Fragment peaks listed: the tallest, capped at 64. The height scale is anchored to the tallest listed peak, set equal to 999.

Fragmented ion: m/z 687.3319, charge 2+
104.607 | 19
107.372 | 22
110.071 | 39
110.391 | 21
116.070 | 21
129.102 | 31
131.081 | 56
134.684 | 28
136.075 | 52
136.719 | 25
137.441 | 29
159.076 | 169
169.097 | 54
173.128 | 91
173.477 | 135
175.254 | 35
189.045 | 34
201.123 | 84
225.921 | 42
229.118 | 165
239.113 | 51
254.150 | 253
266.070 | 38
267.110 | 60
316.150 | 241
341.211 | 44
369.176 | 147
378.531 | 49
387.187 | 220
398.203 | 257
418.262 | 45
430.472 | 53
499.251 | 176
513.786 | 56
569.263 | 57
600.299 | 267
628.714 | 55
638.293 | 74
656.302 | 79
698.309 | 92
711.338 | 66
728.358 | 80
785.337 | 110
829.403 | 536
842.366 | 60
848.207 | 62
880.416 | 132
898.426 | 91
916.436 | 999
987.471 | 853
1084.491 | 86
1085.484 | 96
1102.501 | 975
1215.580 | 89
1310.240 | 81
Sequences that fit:
  ASLDASTQTTHEL	confident
PTMs: none
Chemical formula: C56H92N16O24
Calculated mass: 1372.6470 Da
Precursor mass error: +1.6 ppm
Intensity explained: 77%
Backbone bonds with an ion: 9 of 12
Organism: Homo sapiens
Precursor neutral mass: 1372.649 Da
Order not fixed by the main ion series: A1-S2, H11-L13
Fragment assignments:
| m/z | ion |
|---|---|
| 916.436 | y8 |
| 1102.501 | y10 |
| 987.471 | y9 |
| 829.403 | y7 |
| 600.299 | y5 |
| 398.203 | y3 |
| 254.150 | b3-H2O |
| 316.150 | internal SLD |
| 387.187 | b4 |
| 499.251 | y4 |
| 159.076 | b2 |
| 229.118 | internal LD |
| 369.176 | b4-H2O |
| 898.426 | y8-H2O |
| 173.128 | internal SL-CO |
| 1215.580 | y11 |
| 1084.491 | y10-H2O |
| 201.123 | internal SL |
| 728.358 | y6 |
| 267.110 | internal HE |
| 131.081 | a2 |
| 239.113 | internal TH |
| 110.071 | immonium H |

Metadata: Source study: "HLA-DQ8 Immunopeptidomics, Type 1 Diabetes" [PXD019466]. The sample is from Homo sapiens. Peptides presented by HLA-DQ8 were immunopurified from one EBV-transformed B lymphoblastoid cell line to identify linear, spliced and modified peptides. The design is a single sample split into HPLC fractions, with no comparison between conditions. Sample conditions: material: B lymphoblastoid cells (EBV-transformed), HLA-DQ8 immunopurified peptides; extract: anti-HLA-DQ immunoaffinity, acid elution. The analysis was done without digesting the sample with a protease. Mass spectrometer: Orbitrap Fusion.